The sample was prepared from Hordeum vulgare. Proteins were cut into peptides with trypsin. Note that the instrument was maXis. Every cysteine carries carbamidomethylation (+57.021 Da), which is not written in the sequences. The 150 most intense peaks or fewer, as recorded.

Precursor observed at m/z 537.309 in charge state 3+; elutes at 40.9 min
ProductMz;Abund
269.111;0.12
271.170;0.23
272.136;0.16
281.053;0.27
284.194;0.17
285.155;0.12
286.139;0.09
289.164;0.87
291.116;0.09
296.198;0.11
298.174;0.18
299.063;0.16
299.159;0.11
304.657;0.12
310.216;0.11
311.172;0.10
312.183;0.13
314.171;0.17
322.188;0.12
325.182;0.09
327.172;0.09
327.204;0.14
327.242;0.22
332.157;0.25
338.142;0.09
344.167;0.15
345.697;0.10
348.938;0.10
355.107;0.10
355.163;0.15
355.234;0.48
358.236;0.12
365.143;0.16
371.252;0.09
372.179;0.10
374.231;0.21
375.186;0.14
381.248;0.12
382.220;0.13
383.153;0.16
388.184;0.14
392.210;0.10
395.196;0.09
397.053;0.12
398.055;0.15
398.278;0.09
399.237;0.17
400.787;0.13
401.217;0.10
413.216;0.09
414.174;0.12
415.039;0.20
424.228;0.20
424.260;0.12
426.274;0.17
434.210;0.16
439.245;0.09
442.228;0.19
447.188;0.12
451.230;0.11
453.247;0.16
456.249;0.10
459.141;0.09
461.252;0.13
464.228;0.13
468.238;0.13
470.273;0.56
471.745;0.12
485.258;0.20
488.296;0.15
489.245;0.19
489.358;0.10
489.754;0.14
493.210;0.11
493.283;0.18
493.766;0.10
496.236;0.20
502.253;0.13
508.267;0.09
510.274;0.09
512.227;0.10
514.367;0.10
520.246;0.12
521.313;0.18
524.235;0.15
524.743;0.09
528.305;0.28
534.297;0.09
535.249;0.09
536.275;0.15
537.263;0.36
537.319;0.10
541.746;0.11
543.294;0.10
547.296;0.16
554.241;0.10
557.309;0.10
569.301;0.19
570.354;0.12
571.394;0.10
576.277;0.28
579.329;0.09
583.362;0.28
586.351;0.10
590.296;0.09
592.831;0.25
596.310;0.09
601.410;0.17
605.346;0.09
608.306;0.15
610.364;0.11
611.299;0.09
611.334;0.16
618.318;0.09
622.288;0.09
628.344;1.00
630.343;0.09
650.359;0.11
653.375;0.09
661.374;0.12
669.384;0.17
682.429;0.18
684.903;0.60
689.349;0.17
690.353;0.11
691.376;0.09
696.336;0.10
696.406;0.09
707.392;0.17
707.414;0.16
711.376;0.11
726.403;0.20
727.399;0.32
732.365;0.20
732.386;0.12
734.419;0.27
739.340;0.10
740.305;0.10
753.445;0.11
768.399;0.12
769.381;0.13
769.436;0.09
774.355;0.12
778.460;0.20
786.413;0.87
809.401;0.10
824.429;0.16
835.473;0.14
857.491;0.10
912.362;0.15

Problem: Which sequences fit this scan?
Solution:
1) AAVLAELRPLSAENR (0.99)

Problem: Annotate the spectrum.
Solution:
- 272.136: y2-NH3
- 289.164: y2
- 314.171: int. LAE
- 327.242: a4
- 355.234: b4
- 398.278: a5
- 399.237: int. ELR
- 426.274: b5
- 470.273: int. AELR
- 489.245: y4
- 528.305: y9^2
- 576.277: y5
- 592.831: y10^2
- 628.344: y11^2
- 661.374: b13^2
- 689.349: y6
- 690.353: y6 M+1
- 734.419: y13^2
- 768.399: y7-H2O
- 769.381: y7-NH3
- 786.413: y7

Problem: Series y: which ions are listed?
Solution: y2, y4, y5, y6, y7, y9, y10, y11 and y13.